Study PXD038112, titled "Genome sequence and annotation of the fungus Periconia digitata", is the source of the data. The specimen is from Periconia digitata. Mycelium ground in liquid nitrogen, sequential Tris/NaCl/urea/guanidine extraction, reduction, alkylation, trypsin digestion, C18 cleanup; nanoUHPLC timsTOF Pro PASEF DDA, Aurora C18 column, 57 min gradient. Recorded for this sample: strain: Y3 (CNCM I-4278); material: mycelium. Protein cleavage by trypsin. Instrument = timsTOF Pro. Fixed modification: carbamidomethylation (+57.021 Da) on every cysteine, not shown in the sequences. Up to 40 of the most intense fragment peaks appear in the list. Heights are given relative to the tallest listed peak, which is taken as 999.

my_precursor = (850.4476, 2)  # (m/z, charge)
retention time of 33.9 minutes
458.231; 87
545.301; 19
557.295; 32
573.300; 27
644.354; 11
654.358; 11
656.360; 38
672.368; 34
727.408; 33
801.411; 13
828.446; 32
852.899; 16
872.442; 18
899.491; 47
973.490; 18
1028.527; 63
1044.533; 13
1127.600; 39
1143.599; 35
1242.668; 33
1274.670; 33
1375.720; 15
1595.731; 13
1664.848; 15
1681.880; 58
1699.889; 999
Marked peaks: {"y4": 458.23, "y5": 557.30, "b6": 573.30, "b7-H2O": 654.36, "y6": 656.36, "b7": 672.37, "y7": 727.41, "b8": 801.41, "y8": 828.45, "b9": 872.44, "y9": 899.49, "b10": 973.49, "y10": 1028.53, "b11": 1044.53, "y11": 1127.60, "b12": 1143.60, "b13": 1242.67, "y12": 1274.67, "y13": 1375.72, "precursor": 1699.89}
Match: GPGLTFVEATAVVPEGR (99%)
PTMs: none; Chemical formula: C76H122N20O24; Theoretical neutral mass: 1698.8941 Da; Intensity explained: 92%; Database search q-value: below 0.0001; Protein's organism: Periconia digitata; Measured neutral mass: 1698.881 Da; Order not shown by the fragments: G1-L4, P14-R17